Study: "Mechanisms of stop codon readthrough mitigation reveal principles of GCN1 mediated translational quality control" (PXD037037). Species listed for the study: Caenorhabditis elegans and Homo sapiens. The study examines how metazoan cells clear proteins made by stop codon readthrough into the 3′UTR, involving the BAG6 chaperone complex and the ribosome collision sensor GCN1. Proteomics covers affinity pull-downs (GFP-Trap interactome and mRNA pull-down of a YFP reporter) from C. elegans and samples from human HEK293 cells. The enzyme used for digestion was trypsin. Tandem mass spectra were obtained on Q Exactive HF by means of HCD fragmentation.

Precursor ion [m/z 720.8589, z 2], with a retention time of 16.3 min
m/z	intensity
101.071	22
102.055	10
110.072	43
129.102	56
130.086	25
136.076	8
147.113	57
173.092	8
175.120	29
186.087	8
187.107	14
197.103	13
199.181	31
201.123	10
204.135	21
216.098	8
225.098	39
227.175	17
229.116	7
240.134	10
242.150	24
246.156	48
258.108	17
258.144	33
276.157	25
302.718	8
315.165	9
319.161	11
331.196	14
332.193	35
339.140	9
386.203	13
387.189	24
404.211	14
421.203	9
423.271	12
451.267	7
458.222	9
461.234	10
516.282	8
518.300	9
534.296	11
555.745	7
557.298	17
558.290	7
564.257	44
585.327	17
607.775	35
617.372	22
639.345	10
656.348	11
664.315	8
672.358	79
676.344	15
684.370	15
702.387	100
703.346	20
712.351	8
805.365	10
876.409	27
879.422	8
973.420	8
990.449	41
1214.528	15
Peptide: LLSHNAENTEGQK - 0.99
Elemental formula: C59H97N19O23
Monoisotopic mass: 1439.7005 Da
Mass error: +1.9 ppm
Bonds covered: 10 of 12
Protein match: Amiloride-sensitive sodium channel (del-6, Q8MPW0)
Observed mass: 1439.703 Da
Order taken from the database: E7-N8, G11-Q12
Ions assigned: imm(Q) = 101.071, imm(E) = 102.055, imm(H) = 110.072, y1-H2O+ = 129.102, y1-NH3+ = 130.086, y1+ = 147.113, a2+ = 199.181, b2+ = 227.175, y2-NH3+ = 258.144, y3-NH3+ = 315.165, y3+ = 332.193, int. SHN = 339.140, a4+ = 423.271, b4+ = 451.267, y4+ = 461.234, y10-NH3++ = 555.745, y10++ = 564.257, y11++ = 607.775, y12++ = 664.315, precursor-NH3++ = 712.351, y7+ = 805.365, y8+ = 876.409, b8+ = 879.422, y9-NH3+ = 973.420, y9+ = 990.449, y11+ = 1214.528